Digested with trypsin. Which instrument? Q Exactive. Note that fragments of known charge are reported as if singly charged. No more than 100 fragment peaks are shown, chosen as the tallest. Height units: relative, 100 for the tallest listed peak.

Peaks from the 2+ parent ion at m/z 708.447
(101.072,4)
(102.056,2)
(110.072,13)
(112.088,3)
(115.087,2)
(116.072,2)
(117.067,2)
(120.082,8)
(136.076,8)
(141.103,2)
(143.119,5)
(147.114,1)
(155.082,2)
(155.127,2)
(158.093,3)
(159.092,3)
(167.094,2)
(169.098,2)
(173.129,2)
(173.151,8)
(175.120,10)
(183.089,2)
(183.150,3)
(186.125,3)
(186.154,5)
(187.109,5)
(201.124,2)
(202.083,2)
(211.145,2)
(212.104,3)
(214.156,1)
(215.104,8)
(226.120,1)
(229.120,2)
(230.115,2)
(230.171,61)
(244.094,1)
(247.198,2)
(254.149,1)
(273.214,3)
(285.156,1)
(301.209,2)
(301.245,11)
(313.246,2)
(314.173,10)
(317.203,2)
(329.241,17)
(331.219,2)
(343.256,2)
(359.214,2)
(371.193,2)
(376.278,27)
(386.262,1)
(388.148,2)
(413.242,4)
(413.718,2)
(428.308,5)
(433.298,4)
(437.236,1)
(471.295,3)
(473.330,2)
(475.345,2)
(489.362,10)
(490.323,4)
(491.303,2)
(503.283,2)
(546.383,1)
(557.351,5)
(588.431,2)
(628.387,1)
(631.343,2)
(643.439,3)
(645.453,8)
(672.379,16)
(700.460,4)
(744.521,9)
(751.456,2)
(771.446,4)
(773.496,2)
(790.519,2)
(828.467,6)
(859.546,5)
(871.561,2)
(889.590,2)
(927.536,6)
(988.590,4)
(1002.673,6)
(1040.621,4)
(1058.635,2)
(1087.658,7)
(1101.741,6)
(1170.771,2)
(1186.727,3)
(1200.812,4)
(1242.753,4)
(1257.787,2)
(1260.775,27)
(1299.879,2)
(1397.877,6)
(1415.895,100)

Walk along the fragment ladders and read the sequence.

Precursor (2+) at m/z 708.447: neutral mass 1414.879 Da.

From the C-terminus, the y series, with water plus one proton (19.018) as its origin:
y1 376.278: +357.260 = K(+229.16)
y2 489.362: +113.084 = L/I
y3 588.431: +99.069 = V
y4 645.453: +57.022 = G
y5 744.521: +99.068 = V
y6 859.546: +115.025 = D
y7 988.590: +129.044 = E
y8 1087.658: +99.068 = V
The whole peptide (MH+) lies 328.23 above the last y ion, matching V with the terminal +229.16

The b series goes from the N-terminus, and its starting value is a proton (1.007):
b1 329.241: +328.234 = V with the terminal +229.16
b2 428.308: +99.067 = V
b3 557.351: +129.043 = E
b4 672.379: +115.028 = D
b5 771.446: +99.067 = V
b6 828.467: +57.021 = G
b7 927.536: +99.069 = V
b8 1040.621: +113.085 = L/I
What is left from the last b ion to MH+ less water: 357.26 = K(+229.16)

The matching peptide is [+229.1629]-VVEDVGVLK[+229.1629]; 1414.880 Da is its calculated mass. Note that the steps do not separate L from I.

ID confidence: 99%
Fragment annotation: 1415.895 (precursor) | 230.171 (intact tag) | 376.278 (y1) | 329.241 (b1) | 672.379 (b4) | 301.245 (a1) | 489.362 (y2) | 744.521 (y5) | 645.453 (y4) | 1087.658 (y8) | 828.467 (b6) | 927.536 (b7) | 557.351 (b3) | 428.308 (b2) | 859.546 (y6) | 988.590 (y7) | 771.446 (b5) | 1040.621 (b8) | 588.431 (y3) | 102.056 (imm E) | 371.193 (int(DVGV))